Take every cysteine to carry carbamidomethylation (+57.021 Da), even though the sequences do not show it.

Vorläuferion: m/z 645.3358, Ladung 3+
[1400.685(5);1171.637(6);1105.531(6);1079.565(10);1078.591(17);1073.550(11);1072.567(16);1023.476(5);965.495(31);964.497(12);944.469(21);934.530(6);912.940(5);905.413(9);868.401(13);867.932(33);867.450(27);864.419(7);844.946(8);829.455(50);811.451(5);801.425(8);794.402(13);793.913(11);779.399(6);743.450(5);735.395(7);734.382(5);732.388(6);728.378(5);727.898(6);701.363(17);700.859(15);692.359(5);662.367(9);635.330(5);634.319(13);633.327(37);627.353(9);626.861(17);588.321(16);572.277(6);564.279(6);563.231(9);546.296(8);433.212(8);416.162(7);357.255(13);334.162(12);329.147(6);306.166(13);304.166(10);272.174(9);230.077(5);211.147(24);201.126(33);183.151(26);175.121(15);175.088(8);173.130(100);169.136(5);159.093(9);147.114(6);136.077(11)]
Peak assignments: {"W immonium": 159.09, "a2": 173.13, "y1": 175.12, "b2": 201.13, "int(ND)": 230.08, "y2": 304.17, "int(NDV)": 329.15, "int(WND)": 416.16, "y3": 433.21, "y4": 546.30, "int(FWND)": 563.23, "y5": 633.33, "y11-NH3++": 635.33, "y12-NH3++": 692.36, "y12++": 700.86, "y12++ M+1": 701.36, "y6": 732.39, "y13++": 793.91, "y7-H2O": 811.45, "y7": 829.46, "y14++": 867.45, "y8": 944.47, "y9": 1072.57, "b9": 1105.53, "y10": 1171.64, "y12": 1400.69}
Interpretation: SIFWNDVKDPVSIEER, probability 99%
Modifications: none | Chemical formula: C87H132N22O28 | Theoretical neutral mass: 1932.9581 Da | Intensity explained: 51% | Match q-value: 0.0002 | Taxon: Homo sapiens | Residues the ladder does not order: S1-I2, N5-D6

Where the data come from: In terms of species, the sample is from Homo sapiens. Sample conditions: strain: HK-2; material: cells. The proteins were cleaved with trypsin. For these measurements the instrument was Q Exactive and fragmentation was done by HCD.